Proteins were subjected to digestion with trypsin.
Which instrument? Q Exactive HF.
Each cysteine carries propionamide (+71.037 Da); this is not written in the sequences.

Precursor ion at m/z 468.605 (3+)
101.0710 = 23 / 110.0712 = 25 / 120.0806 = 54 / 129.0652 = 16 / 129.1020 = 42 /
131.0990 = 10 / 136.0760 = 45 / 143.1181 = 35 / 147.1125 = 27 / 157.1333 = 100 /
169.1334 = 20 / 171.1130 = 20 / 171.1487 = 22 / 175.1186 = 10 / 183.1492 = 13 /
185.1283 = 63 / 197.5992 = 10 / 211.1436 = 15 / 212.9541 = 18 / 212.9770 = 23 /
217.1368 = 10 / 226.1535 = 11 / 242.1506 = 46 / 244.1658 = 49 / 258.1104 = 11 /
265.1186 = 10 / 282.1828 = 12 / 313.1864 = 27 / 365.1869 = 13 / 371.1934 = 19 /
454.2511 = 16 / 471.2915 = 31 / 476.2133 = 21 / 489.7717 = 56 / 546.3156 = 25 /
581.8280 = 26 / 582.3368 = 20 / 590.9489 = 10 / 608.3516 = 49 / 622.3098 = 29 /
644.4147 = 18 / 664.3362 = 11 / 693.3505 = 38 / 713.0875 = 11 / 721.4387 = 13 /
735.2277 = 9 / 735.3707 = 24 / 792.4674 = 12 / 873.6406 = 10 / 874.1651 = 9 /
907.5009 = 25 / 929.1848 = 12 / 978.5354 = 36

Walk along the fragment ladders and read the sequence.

For the precursor at m/z 468.605 in charge state 3+, the neutral mass is 1402.793 Da.

y ladder from the C-terminus, baseline water + proton = 19.018:
y1 147.1125: +128.0947 = K
y2 244.1658: +97.0533 = P
y? 471.2915: +227.1257 = perhaps A + R, or L/I + N, or Q + V (order unknown)
y? 608.3516: +137.0601 = H
y? 721.4387: +113.0871 = L/I
y? 792.4674: +71.0287 = A
y? 907.5009: +115.0335 = D
y? 978.5354: +71.0345 = A
Last y -> MH+ (whole peptide): 425.27 = unidentified residues

b ladder from the N-terminus, baseline proton = 1.007:
b? 129.0652: +128.0579 = perhaps Q, or A + G (order unknown)
b? 242.1506: +113.0854 = L/I
b? 313.1864: +71.0358 = A

Across the two ladders, b 313.1864 to the complement of y 978.5354: 113.09 = L/I

Sequence with mass gaps: [gap 128.0579]LALADALH[gap 227.1257]PK. L = Leu or Ile.

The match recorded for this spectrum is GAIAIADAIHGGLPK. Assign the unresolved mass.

128.0579 Da is GA, whose residues add up to 128.059.
227.1257 Da is GGL, whose residues add up to 227.127.
Its calculated mass is 1402.793 Da, and the precursor gives 1402.793.

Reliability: 99%
Fragment annotation:
489.7717	y10^2+
608.3516	y6
244.1658	y2
242.1506	b3
129.1020	y1-18
978.5354	y10
471.2915	y5
147.1125	y1
313.1864	b4
581.8280	y12^2+
110.0712	immonium H
907.5009	y9
546.3156	y11^2+
101.0710	a2
371.1934	int. AIAD
129.0652	b2
454.2511	y9^2+
721.4387	y7
792.4674	y8
258.1104	int. ADA
226.1535	y2-18